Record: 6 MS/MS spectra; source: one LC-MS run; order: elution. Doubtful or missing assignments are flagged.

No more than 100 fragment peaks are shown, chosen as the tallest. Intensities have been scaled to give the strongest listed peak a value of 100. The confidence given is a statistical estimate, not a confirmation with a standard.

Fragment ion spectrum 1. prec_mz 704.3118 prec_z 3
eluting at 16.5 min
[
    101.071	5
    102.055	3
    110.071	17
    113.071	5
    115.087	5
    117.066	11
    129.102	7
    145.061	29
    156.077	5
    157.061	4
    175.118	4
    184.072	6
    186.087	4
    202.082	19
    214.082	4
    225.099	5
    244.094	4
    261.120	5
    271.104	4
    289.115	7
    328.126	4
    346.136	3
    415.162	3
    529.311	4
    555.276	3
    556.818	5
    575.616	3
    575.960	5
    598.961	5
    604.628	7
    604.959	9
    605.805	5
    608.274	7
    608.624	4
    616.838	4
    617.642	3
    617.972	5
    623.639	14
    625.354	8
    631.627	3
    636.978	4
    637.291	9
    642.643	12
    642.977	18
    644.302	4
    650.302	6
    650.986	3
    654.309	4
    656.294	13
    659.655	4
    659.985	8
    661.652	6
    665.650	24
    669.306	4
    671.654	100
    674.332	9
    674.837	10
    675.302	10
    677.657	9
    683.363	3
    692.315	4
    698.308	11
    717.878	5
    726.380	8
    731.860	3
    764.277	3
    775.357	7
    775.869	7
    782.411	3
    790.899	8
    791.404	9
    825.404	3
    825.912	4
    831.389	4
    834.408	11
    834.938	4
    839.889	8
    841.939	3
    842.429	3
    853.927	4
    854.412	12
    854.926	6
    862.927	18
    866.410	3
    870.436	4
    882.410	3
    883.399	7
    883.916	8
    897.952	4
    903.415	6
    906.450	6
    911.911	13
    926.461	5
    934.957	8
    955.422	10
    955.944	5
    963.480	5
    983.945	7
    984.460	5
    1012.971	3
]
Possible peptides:
1. SGGSGSESDHTTRSS[Phospho]LRGPR, 35%
2. SGGSGSESDHTTRS[Phospho]SLRGPR, 30%
3. SGGSGSESDHTT[Phospho]RSSLRGPR, 20%
4. SGGSGSESDHT[Phospho]TRSSLRGPR, 15%
Source protein: Segment polarity protein dishevelled homolog DVL-3 (DVL3, Q92997) | Position in protein: 598-617
Ion assignments, assuming the first:
102.055,imm E
110.071,imm H
117.066,a2
145.061,b2
175.118,y1
184.072,b3-H2O
202.082,b3
261.120,a4
271.104,b4-H2O
289.115,b4
328.126,b5-H2O
346.136,b5
415.162,b6-H2O
555.276,y9++
556.818,y10-H3PO4++
605.805,y10++
625.354,y11-H3PO4++
637.291,y17+++
656.294,y18+++
671.654,parent-H3PO4+++
674.332,y11++
674.837,y11++ isotope
675.302,y19+++
698.308,parent-H2O+++
726.380,y13-H3PO4++
731.860,y12++
764.277,b9
775.357,y13++
790.899,y14-H3PO4++
791.404,y14-H3PO4++ isotope
831.389,y14-NH3++
834.408,y7-H2O
839.889,y14++
862.927,y16-H3PO4++
883.399,y15++
903.415,y16-NH3++
906.450,y17-H3PO4++
911.911,y16++
934.957,y18-H3PO4++
955.422,y17++
963.480,y19-H3PO4++
983.945,y18++

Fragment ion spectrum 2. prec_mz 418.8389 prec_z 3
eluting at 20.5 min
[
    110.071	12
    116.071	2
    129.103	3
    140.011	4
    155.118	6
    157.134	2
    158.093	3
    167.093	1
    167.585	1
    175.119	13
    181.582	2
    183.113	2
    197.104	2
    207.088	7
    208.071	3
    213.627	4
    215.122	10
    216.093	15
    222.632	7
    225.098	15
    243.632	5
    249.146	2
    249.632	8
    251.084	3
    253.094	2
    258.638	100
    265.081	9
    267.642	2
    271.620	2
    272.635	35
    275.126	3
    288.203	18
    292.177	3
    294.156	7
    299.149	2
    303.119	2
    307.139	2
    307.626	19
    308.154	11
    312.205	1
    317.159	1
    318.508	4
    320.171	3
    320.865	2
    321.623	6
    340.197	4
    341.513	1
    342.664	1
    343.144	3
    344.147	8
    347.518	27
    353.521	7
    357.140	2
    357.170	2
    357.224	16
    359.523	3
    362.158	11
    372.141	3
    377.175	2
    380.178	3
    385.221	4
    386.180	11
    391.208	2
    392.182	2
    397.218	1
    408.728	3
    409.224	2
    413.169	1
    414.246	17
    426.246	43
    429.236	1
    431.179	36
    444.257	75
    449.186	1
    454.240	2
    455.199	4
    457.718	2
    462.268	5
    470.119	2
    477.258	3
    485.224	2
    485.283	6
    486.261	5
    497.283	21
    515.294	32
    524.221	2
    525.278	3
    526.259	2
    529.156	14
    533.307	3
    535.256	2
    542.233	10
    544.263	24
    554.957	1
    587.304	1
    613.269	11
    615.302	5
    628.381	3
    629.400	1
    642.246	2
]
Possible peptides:
1. SHHS[Phospho]LASS[Phospho]LR, 98%
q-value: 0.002 | Source protein: Segment polarity protein dishevelled homolog DVL-3 (DVL3, Q92997) | Position in protein: 636-645
Ion assignments:
110.071,imm H
158.093,y1-NH3
175.119,y1
181.582,b3++
197.104,a2
207.088,b2-H2O
216.093,b4-H3PO4++
222.632,y4-H3PO4++
225.098,b2
265.081,b4++
271.620,y4++
272.635,b5-H3PO4++
275.126,HH internal
288.203,y2
307.139,y5++
308.154,b6-H3PO4++
321.623,b5++
344.147,b3-H2O
357.140,b6++
357.224,y3-H3PO4
362.158,b3
386.180,parent-H3PO4+++
431.179,b4-H3PO4
444.257,y4-H3PO4
455.199,y3
515.294,y5-H3PO4
524.221,y4-H2O
529.156,b4
542.233,y4
544.263,b5-H3PO4
613.269,y5
615.302,b6-H3PO4
628.381,y6-H3PO4
642.246,b5

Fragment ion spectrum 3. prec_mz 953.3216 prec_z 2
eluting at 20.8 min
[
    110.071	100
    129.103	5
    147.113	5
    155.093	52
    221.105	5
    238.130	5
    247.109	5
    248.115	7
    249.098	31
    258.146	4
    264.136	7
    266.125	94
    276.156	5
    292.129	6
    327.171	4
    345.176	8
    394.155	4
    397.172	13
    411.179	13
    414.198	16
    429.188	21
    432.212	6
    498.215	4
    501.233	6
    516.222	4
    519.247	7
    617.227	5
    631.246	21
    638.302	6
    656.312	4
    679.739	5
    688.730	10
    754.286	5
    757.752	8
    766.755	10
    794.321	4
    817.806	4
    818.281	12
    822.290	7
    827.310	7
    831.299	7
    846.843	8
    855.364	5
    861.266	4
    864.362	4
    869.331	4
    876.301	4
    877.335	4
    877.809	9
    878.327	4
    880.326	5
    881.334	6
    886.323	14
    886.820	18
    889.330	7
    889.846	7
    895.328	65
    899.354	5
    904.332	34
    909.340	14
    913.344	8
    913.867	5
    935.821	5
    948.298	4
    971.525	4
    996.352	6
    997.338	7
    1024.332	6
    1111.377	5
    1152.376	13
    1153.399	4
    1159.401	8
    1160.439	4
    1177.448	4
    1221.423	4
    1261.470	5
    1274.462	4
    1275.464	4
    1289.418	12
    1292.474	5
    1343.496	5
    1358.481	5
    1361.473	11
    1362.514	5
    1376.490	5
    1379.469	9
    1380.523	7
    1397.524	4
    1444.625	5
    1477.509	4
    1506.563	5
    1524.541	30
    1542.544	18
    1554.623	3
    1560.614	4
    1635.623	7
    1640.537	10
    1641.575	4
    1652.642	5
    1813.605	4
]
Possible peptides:
1. HQYSDYDY[Phospho]HSSS[Phospho]EK, 80%
2. HQYSDYDY[Phospho]HSS[Phospho]SEK, 15%
Source protein: Tight junction protein 2 (TJP2, Q9UDY2) | Position in protein: 421-434
Ion assignments, assuming the first:
110.071,imm H
129.103,y1-H2O
147.113,y1
238.130,a2
248.115,b2-H2O
249.098,b2-NH3
258.146,y2-H2O
264.136,QY-CO internal
266.125,b2
276.156,y2
292.129,QY internal
345.176,y3-H3PO4
411.179,b3-H2O
429.188,b3
432.212,y4-H3PO4
498.215,b4-H2O
516.222,b4
519.247,y5-H3PO4
617.227,y5
631.246,b5
656.312,y6-H3PO4
679.739,b10-H2O++
688.730,b10++
754.286,y6
766.755,b12-H3PO4++
794.321,b6
904.332,parent-H3PO4++
909.340,b7
1152.376,b8
1289.418,b9
1379.469,y11-H3PO4
1542.544,y12-H3PO4
1640.537,y12

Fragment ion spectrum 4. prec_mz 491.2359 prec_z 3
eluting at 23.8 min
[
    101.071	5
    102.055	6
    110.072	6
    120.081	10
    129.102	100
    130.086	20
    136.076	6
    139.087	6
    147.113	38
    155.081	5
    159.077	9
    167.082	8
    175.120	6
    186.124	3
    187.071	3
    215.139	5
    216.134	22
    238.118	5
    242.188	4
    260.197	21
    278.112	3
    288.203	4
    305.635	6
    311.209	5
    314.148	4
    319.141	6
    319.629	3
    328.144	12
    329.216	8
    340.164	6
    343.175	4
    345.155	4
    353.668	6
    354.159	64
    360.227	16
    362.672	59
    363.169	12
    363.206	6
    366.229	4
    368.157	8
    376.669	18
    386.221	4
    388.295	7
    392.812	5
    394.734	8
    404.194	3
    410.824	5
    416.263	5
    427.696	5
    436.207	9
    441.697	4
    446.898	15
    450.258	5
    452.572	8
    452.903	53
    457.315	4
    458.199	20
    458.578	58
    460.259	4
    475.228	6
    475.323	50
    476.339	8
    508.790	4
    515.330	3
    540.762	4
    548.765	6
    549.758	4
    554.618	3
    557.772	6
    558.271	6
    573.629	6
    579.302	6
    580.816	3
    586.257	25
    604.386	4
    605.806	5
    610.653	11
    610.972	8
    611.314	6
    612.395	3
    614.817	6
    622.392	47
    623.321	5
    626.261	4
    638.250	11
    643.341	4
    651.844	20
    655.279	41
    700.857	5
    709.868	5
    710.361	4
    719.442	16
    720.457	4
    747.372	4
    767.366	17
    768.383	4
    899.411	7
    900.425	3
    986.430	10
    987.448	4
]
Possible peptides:
1. ADRDQS[Phospho]PFSKIK, 99%
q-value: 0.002 | Source protein: Peptidyl-prolyl cis-trans isomerase G (PPIG, Q13427) | Position in protein: 682-693
Ion assignments:
101.071,imm Q
120.081,imm F
129.102,y1-H2O
130.086,y1-NH3
147.113,y1
159.077,a2
187.071,b2
216.134,SK internal
242.188,y2-H2O
260.197,y2
311.209,SKI-H2O internal
328.144,b6-H3PO4++
329.216,SKI internal
343.175,b3
360.227,y6++
363.206,FSK internal
376.669,b7-H3PO4++
388.295,y3
394.734,y7-H3PO4++
457.315,y4-H2O
458.199,b4
458.578,parent-H3PO4+++
460.259,PFSK internal
475.323,y4
557.772,b10-H3PO4++
558.271,b10-H3PO4++ isotope
586.257,b5
604.386,y5-H2O
622.392,y5
651.844,y11-H3PO4++
655.279,b6-H3PO4
719.442,y6
899.411,b8-H3PO4
986.430,b9-H3PO4

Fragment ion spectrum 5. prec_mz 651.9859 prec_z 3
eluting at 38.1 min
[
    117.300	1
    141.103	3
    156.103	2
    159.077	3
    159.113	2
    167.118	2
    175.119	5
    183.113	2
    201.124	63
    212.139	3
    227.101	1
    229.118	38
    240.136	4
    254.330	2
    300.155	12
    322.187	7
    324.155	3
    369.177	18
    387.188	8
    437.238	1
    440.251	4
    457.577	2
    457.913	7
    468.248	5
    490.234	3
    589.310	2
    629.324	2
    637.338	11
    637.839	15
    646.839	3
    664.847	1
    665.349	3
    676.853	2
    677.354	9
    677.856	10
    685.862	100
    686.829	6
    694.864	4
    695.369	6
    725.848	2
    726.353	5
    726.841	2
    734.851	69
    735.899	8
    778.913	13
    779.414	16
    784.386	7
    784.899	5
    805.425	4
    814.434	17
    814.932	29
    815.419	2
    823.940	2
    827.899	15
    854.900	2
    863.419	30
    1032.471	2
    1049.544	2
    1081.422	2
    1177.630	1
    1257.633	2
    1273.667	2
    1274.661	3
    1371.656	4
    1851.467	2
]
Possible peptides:
1. DLASVPPELTASRQS[Phospho]FR, 55%
2. DLASVPPELTAS[Phospho]RQSFR, 30%
3. DLASVPPELT[Phospho]ASRQSFR, 10%
Source protein: Segment polarity protein dishevelled homolog DVL-3 (DVL3, Q92997) | Position in protein: 686-702
Ion assignments, assuming the first:
159.077,AS internal
175.119,y1
201.124,a2
227.101,PE internal
229.118,b2
300.155,b3
322.187,y2
324.155,PPE internal
369.177,b4-H2O
387.188,b4
437.238,PPEL internal
468.248,b5-H2O
637.338,y11-H3PO4++
637.839,y11-H3PO4++ isotope
685.862,y12-H3PO4++
725.848,y12-H2O++
734.851,y12++
778.913,y14-H3PO4++
779.414,y14-H3PO4++ isotope
784.386,y13++
814.434,y15-H3PO4++
814.932,y15-H3PO4++ isotope
827.899,y14++
854.900,y15-NH3++
863.419,y15++
1032.471,y8
1273.667,y11-H3PO4
1274.661,y11-H3PO4 isotope

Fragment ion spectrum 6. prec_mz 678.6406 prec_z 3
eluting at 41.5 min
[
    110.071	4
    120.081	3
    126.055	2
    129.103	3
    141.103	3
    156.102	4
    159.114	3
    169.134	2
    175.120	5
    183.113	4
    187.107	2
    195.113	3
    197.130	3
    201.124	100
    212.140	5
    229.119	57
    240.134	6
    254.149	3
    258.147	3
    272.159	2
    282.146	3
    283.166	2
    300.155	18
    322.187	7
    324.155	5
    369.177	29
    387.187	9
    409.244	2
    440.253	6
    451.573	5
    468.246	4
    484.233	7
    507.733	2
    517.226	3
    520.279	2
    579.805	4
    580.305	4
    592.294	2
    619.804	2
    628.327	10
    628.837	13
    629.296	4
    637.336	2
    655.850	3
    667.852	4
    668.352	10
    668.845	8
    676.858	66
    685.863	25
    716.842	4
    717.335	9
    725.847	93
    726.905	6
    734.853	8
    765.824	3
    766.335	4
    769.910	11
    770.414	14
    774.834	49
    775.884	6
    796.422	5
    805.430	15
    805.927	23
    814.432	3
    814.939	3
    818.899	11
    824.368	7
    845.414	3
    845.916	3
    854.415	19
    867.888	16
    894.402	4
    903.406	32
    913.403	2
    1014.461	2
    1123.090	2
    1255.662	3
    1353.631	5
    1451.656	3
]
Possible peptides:
1. DLASVPPELTAS[Phospho]RQS[Phospho]FR, 75%
2. DLASVPPELT[Phospho]ASRQS[Phospho]FR, 15%
3. DLASVPPELT[Phospho]AS[Phospho]RQSFR, 5%
Source protein: Segment polarity protein dishevelled homolog DVL-3 (DVL3, Q92997) | Position in protein: 686-702
Ion assignments, assuming the first:
120.081,imm F
159.114,SV-CO internal
169.134,VP-CO internal
175.120,y1
187.107,SV internal
195.113,PP internal
197.130,VP internal
201.124,a2
229.119,b2
240.134,ASV-H2O internal
258.147,ASV internal
272.159,a3
282.146,b3-H2O
300.155,b3
322.187,y2
324.155,PPE internal
369.177,b4-H2O
387.187,b4
468.246,b5-H2O
507.733,y8-H3PO4++
725.847,y12-H3PO4++
765.824,y12-H2O++
774.834,y12++
818.899,y14-H3PO4++
824.368,y13++
854.415,y15-H3PO4++
867.888,y14++
894.402,y15-H2O++
903.406,y15++
913.403,y7-H3PO4
1014.461,y8-H3PO4
1353.631,y11-H3PO4

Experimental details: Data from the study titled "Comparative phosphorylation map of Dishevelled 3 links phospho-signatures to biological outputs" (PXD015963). Source species: Homo sapiens. Digested with trypsin. Mass spectrometer: LTQ Orbitrap Elite. Fragmentation method: HCD.